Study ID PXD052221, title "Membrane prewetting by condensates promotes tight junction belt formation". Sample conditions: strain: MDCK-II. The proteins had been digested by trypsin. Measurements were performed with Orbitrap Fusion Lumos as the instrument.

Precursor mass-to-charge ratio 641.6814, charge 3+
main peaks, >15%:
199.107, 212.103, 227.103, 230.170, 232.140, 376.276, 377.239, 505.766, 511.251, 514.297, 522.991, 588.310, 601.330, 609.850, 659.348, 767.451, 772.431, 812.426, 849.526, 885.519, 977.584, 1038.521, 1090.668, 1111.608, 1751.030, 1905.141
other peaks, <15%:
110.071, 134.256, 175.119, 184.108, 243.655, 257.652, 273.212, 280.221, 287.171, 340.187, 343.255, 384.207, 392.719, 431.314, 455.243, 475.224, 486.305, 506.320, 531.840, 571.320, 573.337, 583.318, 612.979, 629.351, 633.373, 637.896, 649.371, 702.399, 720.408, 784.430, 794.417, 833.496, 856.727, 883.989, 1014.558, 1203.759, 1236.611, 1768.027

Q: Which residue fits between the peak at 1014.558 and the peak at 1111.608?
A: Peak-to-peak difference 97.050; matches proline (P), residue mass 97.053.

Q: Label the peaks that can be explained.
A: {"y_1 +R": 175.119, "y_2 +G": 232.140, "y_4 +QD": 475.224, "y_5 +L": 588.310, "y_6 +A": 659.348, "y_7 +L": 772.431, "y_8 +I": 885.519, "y_9 +E": 1014.558, "y_10 +P": 1111.608, "b_1 +[TMT6plex]-F": 377.239, "b_2 +H": 514.297, "b_2^2": 257.652, "b_3 +S": 601.330, "b_5 +PN": 812.426, "b_6^2 +P": 455.243, "b_7 +E": 1038.521, "b_3-18": 583.318, "b_5-18": 794.417, "b_7-17^2": 511.251, "a_2": 486.305, "a_3": 573.337, "a_5": 784.430, "int(PN-28)": 184.108, "int(PE-28)": 199.107, "int(PN)": 212.103, "int(PE)": 227.103, "int(PEI)": 340.187, "Imm-H": 110.071, "intact tag": 230.170}

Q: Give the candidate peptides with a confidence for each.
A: {"[TMT6plex]-FHSPNPEILALQDGR": 0.99}